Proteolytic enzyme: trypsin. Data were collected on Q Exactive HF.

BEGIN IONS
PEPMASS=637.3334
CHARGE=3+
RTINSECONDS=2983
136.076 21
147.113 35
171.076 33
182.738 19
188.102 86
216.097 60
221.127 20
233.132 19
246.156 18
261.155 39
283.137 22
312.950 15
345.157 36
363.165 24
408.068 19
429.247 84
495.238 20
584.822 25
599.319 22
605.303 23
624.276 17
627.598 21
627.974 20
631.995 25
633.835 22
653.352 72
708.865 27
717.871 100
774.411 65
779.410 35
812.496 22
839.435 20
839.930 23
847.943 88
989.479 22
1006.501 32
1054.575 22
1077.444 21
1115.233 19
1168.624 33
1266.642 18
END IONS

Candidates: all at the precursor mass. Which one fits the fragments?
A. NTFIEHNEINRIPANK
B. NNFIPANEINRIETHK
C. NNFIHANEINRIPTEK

Option A, NTFIEHNEINRIPANK. Ion matches (b and y): 12 for A, 1 for B and 2 for C.

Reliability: 99%
Fragment matches: 147.113 is y1, 261.155 is y2, 429.247 is y4, 1168.624 is y10, 584.822 is y10++, 653.352 is y11++, 717.871 is y12++, 774.411 is y13++, 847.943 is y14++, 599.319 is y15+++, 216.097 is b2, 363.165 is b3, 605.303 is b5, 708.865 is y12-H2O++, 839.435 is y14-NH3++, 345.157 is b3-H2O, 188.102 is a2, 283.137 is internal PAN, 839.930 is y14-NH3++ 13C